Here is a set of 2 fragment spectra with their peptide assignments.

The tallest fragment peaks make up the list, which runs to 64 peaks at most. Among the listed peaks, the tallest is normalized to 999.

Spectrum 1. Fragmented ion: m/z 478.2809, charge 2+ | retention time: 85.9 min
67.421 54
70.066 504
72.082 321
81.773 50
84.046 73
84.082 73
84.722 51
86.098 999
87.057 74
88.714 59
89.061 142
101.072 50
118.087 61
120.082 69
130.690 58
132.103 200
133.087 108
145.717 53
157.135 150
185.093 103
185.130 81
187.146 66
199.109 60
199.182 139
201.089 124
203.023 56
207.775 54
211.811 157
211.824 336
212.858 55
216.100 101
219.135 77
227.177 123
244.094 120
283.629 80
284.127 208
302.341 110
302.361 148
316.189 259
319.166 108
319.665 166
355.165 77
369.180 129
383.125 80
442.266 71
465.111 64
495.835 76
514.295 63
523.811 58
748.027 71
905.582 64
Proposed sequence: ILSQPTPSL
Chance of being right: 99%
Cleavages seen: 5 of 8; Organism: Homo sapiens; Order not fixed by the main ion series: S3-Q4, P5-T6
Fragment annotation:
67.421 54 n/a
70.066 504 imm P
72.082 321 n/a
81.773 50 n/a
84.046 73 imm Q-NH3
84.082 73 n/a
84.722 51 n/a
86.098 999 imm L/I
87.057 74 n/a
88.714 59 n/a
89.061 142 n/a
101.072 50 imm Q
118.087 61 n/a
120.082 69 n/a
130.690 58 n/a
132.103 200 y1
133.087 108 n/a
145.717 53 n/a
157.135 150 n/a
185.093 103 n/a
185.130 81 n/a
187.146 66 n/a
199.109 60 n/a
199.182 139 a2
201.089 124 n/a
203.023 56 n/a
207.775 54 n/a
211.811 157 n/a
211.824 336 n/a
212.858 55 n/a
216.100 101 n/a
219.135 77 y2
227.177 123 b2
244.094 120 n/a
283.629 80 n/a
284.127 208 n/a
302.341 110 n/a
302.361 148 n/a
316.189 259 y3
319.166 108 n/a
319.665 166 n/a
355.165 77 n/a
369.180 129 n/a
383.125 80 n/a
442.266 71 b4
465.111 64 n/a
495.835 76 n/a
514.295 63 y5
523.811 58 n/a
748.027 71 n/a
905.582 64 n/a

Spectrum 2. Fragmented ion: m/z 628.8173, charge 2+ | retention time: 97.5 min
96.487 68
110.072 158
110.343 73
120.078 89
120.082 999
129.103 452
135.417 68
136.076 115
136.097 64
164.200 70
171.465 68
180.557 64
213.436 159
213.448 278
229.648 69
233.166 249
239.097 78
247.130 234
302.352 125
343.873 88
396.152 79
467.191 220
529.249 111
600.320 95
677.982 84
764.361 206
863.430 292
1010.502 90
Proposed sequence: EEHAPSIVFID
Chance of being right: 95%
Cleavages seen: 5 of 10; Organism: Homo sapiens; Order not fixed by the main ion series: E1-H3, P5-I7, I10-D11
Fragment annotation:
96.487 68 n/a
110.072 158 imm H
110.343 73 n/a
120.078 89 n/a
120.082 999 imm F
129.103 452 n/a
135.417 68 n/a
136.076 115 n/a
136.097 64 n/a
164.200 70 n/a
171.465 68 n/a
180.557 64 n/a
213.436 159 n/a
213.448 278 n/a
229.648 69 n/a
233.166 249 n/a
239.097 78 n/a
247.130 234 y2
302.352 125 n/a
343.873 88 n/a
396.152 79 b3
467.191 220 b4
529.249 111 n/a
600.320 95 n/a
677.982 84 n/a
764.361 206 b7
863.430 292 b8
1010.502 90 b9

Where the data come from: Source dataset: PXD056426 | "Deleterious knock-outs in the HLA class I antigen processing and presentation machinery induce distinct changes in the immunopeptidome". The analysed material came from Homo sapiens. The sample: strain: HAP1; material: cultured cells; extract: HLA class I immunopeptides (W6/32 immunoprecipitation). Take into account that no protease digestion was applied to these peptides. Data were collected with HCD fragmentation on Q Exactive HF.